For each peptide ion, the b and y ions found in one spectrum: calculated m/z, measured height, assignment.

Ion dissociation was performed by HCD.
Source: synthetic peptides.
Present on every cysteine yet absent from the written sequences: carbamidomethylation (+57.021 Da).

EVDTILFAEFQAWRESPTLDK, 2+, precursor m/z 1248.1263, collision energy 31
147.113: 250 y1 / 262.140: 375 y2 / 344.145: 125 b3 / 375.224: 250 y3 / 445.193: 874 b4 / 558.277: 624 b5 / 573.324: 999 y5 / 660.356: 375 y6
671.361: 500 b6 / 789.399: 125 y7 / 818.429: 250 b7 / 912.949: 250 y15²⁺ / 945.500: 375 y8 / 969.491: 375 y16²⁺ / 1018.509: 125 b9 / 1076.557: 375 y18²⁺
1131.579: 375 y9 / 1134.071: 250 y19²⁺ / 1202.616: 500 y10 / 1330.675: 250 y11 / 1477.743: 250 y12 / 1677.823: 250 y14

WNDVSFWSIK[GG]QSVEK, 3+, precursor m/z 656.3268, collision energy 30
147.113: 240 y1 / 276.155: 260 y2 / 301.130: 120 b2 / 375.224: 110 y3 / 416.156: 150 b3 / 416.730: 210 y6²⁺ / 462.256: 350 y4 / 473.272: 270 y7²⁺
515.225: 40 b4 / 516.788: 270 y8²⁺ / 590.314: 559 y5 / 609.828: 310 y9²⁺ / 683.362: 140 y10²⁺ / 726.878: 200 y11²⁺ / 749.325: 100 b6 / 776.412: 110 y12²⁺
832.452: 999 y6 / 833.925: 170 y13²⁺ / 890.947: 140 y14²⁺ / 910.934: 20 b14²⁺ / 945.536: 370 y7 / 1032.568: 919 y8 / 1218.648: 290 y9 / 1365.716: 60 y10
1452.748: 70 y11

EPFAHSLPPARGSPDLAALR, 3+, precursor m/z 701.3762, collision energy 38
175.119: 390 y1 / 227.103: 70 b2 / 288.203: 10 y2 / 359.240: 20 y3 / 430.277: 50 y4 / 445.208: 20 b4 / 528.301: 20 y10²⁺ / 543.361: 559 y5
563.820: 10 y11²⁺ / 582.267: 20 b5 / 612.346: 120 y12²⁺ / 658.388: 20 y6 / 660.873: 869 y13²⁺ / 717.415: 330 y14²⁺ / 755.441: 100 y7 / 760.931: 999 y15²⁺
829.460: 410 y16²⁺ / 842.473: 20 y8 / 864.979: 270 y17²⁺ / 899.495: 190 y9 / 938.513: 140 y18²⁺

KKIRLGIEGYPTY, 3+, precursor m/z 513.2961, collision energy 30
129.102: 100 b2²⁺ / 182.081: 599 y1 / 283.129: 110 y2 / 380.182: 100 y3 / 405.290: 10 b7²⁺ / 469.811: 20 b8²⁺ / 498.322: 150 b9²⁺ / 579.853: 999 b10²⁺
628.380: 140 b11²⁺ / 678.904: 280 b12²⁺ / 938.615: 10 b8 / 995.636: 30 b9 / 1158.699: 50 b10

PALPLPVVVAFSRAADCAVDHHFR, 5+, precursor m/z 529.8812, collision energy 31
169.097: 120 b2 / 175.119: 110 y1 / 282.181: 310 b3 / 298.656: 230 y4²⁺ / 322.187: 80 y2 / 356.170: 40 y5²⁺ / 379.234: 410 b4 / 441.222: 30 y7²⁺
459.246: 160 y3 / 492.318: 999 b5 / 521.238: 150 y8²⁺ / 563.595: 220 y14³⁺ / 587.274: 509 y15³⁺ / 596.305: 240 y4 / 620.297: 679 y16³⁺ / 653.320: 519 y17³⁺
686.343: 100 y18³⁺ / 688.439: 270 b7 / 711.332: 210 y5 / 718.694: 60 y19³⁺ / 771.355: 40 y13²⁺ / 775.404: 30 b22³⁺ / 787.508: 80 b8 / 810.401: 100 y6
844.889: 120 y14²⁺ / 880.408: 460 y15²⁺ / 918.495: 30 b18²⁺ / 929.942: 230 y16²⁺ / 979.476: 80 y17²⁺ / 1041.468: 40 y8

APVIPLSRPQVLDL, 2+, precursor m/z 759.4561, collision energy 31
132.102: 30 y1 / 169.097: 170 b2 / 247.129: 20 y2 / 268.166: 599 b3 / 381.250: 220 b4 / 569.335: 50 y10²⁺ / 579.853: 10 b11²⁺ / 625.877: 20 y11²⁺
684.393: 20 y6 / 834.520: 10 b8 / 927.526: 30 y8 / 1040.610: 30 y9 / 1137.663: 999 y10 / 1250.747: 80 y11 / 1349.815: 40 y12

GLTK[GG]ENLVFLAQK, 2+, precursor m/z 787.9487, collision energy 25
147.113: 110 y1 / 171.113: 60 b2 / 272.160: 50 b3 / 275.171: 160 y2 / 346.208: 420 y3 / 459.293: 250 y4 / 514.298: 130 b4 / 558.806: 10 b9²⁺
606.361: 529 y5 / 615.348: 20 b10²⁺ / 643.341: 150 b5 / 650.867: 10 b11²⁺ / 652.372: 350 y10²⁺ / 702.896: 999 y11²⁺ / 705.429: 250 y6 / 757.384: 60 b6
759.438: 140 y12²⁺ / 818.513: 110 y7 / 870.468: 120 b7 / 932.556: 340 y8 / 969.536: 260 b8 / 1061.599: 480 y9 / 1116.605: 130 b9 / 1229.689: 180 b10
1300.726: 110 b11 / 1303.737: 90 y10 / 1404.785: 40 y11 / 1428.785: 50 b12

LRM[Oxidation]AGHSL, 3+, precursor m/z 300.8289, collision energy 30
110.071: 999 imm(H) / 132.102: 250 y1 / 135.600: 20 b2²⁺ / 209.118: 60 b3²⁺ / 219.134: 300 y2 / 270.192: 430 b2 / 341.676: 40 b6²⁺ / 356.193: 60 y3
385.192: 160 b7²⁺ / 394.198: 150 y7²⁺ / 413.214: 110 y4 / 417.228: 60 b3 / 484.251: 60 y5 / 545.286: 140 b5

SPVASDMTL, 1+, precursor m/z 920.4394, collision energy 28
185.092: 180 b2 / 233.150: 110 y2 / 284.160: 599 b3 / 355.198: 859 b4 / 364.190: 30 y3 / 442.230: 280 b5 / 557.257: 999 b6 / 566.249: 40 y5
637.286: 130 y6 / 688.297: 430 b7 / 789.345: 340 b8 / 833.407: 90 y8

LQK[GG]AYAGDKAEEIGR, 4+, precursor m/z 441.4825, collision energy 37
175.119: 130 y1 / 232.140: 160 y2 / 242.150: 160 b2 / 242.648: 30 b3²⁺ / 345.224: 230 y3 / 401.725: 110 y7²⁺ / 459.238: 40 y8²⁺ / 474.267: 240 y4
484.288: 60 b3 / 487.749: 190 y9²⁺ / 523.267: 260 y10²⁺ / 555.325: 40 b4 / 603.310: 509 y5 / 604.799: 70 y11²⁺ / 640.318: 50 y12²⁺ / 674.347: 999 y6
802.442: 150 y7 / 917.469: 40 y8 / 974.490: 120 y9 / 1045.527: 70 y10

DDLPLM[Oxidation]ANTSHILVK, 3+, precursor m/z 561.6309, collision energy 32
147.113: 180 y1 / 231.061: 430 b2 / 246.181: 150 y2 / 305.208: 20 y5²⁺ / 344.145: 70 b3 / 359.265: 100 y3 / 441.198: 20 b4 / 456.269: 10 y8²⁺
472.349: 60 y4 / 554.282: 10 b5 / 565.305: 280 y10²⁺ / 606.272: 40 b11²⁺ / 609.408: 50 y5 / 621.847: 210 y11²⁺ / 670.374: 999 y12²⁺ / 696.440: 60 y6
726.916: 110 y13²⁺ / 797.488: 70 y7 / 911.531: 90 y8 / 982.568: 180 y9 / 1129.603: 100 y10 / 1242.688: 20 y11

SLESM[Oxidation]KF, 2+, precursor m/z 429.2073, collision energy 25
166.086: 220 y1 / 201.123: 420 b2 / 294.181: 60 y2 / 329.149: 10 y5²⁺ / 330.166: 50 b3 / 385.691: 70 y6²⁺ / 441.217: 40 y3 / 528.249: 300 y4
564.233: 10 b5 / 657.291: 999 y5 / 692.328: 30 b6 / 770.375: 30 y6

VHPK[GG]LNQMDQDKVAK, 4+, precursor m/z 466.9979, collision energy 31
147.113: 200 y1 / 159.113: 50 y3²⁺ / 218.150: 170 y2 / 223.160: 20 y4²⁺ / 237.135: 999 b2 / 288.666: 40 b4²⁺ / 311.175: 20 b7³⁺ / 317.218: 80 y3
344.703: 50 y6²⁺ / 345.208: 60 b5²⁺ / 402.217: 190 y7²⁺ / 445.313: 100 y4 / 466.259: 20 b7²⁺ / 467.737: 240 y8²⁺ / 531.766: 80 y9²⁺ / 543.619: 360 y13³⁺
560.340: 120 y5 / 576.325: 90 b4 / 588.788: 110 y10²⁺ / 589.293: 60 b9²⁺ / 645.330: 60 y11²⁺ / 688.399: 120 y6 / 689.409: 80 b5 / 766.398: 20 y12²⁺
803.426: 330 y7 / 934.466: 110 y8